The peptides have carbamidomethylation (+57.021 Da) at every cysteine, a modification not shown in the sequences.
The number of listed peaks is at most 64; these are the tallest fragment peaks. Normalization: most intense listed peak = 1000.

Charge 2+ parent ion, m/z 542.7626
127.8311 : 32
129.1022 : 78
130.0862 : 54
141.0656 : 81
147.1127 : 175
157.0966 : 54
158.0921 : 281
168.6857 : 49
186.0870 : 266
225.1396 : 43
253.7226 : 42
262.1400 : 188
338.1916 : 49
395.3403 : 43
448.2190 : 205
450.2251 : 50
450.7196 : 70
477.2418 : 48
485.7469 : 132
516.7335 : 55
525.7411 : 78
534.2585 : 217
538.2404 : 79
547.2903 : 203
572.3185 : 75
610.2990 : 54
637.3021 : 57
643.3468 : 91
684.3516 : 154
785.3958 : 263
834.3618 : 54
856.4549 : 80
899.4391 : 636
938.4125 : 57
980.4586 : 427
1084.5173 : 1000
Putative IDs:
  NANTHVWDK (prob. 0.99)
PTMs: none; Formula: C47H69N15O15; Calculated monoisotopic mass: 1083.5098 Da; Precursor error: +0.8 ppm; Explained intensity: 74%; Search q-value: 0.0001; Observed mass: 1083.511 Da; Order not shown by the fragments: none
Peaks accounted for: 129.1022 y1-H2O+, 130.0862 y1-NH3+, 147.1127 y1+, 158.0921 a2+, 186.0870 b2+, 262.1400 y2+, 448.2190 y3+, 450.2251 y7++, 485.7469 y8++, 534.2585 prec-NH3++, 538.2404 b5+, 547.2903 y4+, 637.3021 b6+, 684.3516 y5+, 785.3958 y6+, 899.4391 y7+, 938.4125 b8+, 1084.5173 prec+

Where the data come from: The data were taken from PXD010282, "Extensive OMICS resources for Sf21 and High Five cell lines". The study covers Spodoptera frugiperda and Trichoplusia ni. The sample: strain: High Five; material: cells; extract: tryptic peptides, high pH reversed-phase prefractionated; method: MaxQuant Andromeda peak list, HCD FTMS. Peptides were generated by digestion with trypsin. The software merged each recognised isotope cluster into one peak at charge 1.